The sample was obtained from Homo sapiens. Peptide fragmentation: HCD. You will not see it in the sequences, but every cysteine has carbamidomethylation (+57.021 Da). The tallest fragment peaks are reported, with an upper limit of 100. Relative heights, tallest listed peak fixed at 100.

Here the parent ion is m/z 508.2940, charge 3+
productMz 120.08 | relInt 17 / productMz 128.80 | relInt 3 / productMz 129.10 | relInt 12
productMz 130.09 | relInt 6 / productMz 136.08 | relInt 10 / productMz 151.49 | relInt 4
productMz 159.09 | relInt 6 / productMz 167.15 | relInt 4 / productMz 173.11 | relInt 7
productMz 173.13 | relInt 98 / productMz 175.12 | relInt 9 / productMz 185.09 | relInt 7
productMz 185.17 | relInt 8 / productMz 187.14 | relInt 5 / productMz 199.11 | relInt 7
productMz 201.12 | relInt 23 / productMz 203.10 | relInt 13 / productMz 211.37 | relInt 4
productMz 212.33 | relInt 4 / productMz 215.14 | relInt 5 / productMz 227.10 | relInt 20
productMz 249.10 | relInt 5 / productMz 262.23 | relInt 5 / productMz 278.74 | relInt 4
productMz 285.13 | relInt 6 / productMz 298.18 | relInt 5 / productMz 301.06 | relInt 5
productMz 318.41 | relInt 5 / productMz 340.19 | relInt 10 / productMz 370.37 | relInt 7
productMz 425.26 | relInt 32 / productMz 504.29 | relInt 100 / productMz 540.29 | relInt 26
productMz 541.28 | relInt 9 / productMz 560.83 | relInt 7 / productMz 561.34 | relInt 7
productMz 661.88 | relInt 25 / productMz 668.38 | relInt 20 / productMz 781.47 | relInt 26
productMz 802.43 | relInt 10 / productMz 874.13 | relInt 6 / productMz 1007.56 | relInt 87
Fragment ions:
173.13,a2
175.12,y1
185.09,int. TT-H2O
187.14,int. LT-CO
199.11,int. PE-CO
201.12,b2
203.10,int. TT
215.14,int. LT
227.10,int. PE
340.19,int. IPE
425.26,y3
504.29,y8^2
540.29,y4
560.83,y9^2
661.88,y11^2
668.38,y5
781.47,y6
1007.56,y8
First choice: SLTTIPELKDHLR, 99%
Modified residues: none
Molecular formula: C67H115N19O21
Precursor mass error: +5.7 ppm
Bonds covered: 8 of 12
Source protein: Fermitin family homolog 3 (FERMT3, Q86UX7)
Organism: Homo sapiens
Neutral mass: 1521.860 Da
Stretches of unproven order: S1-L2, P6-E7, H11-L12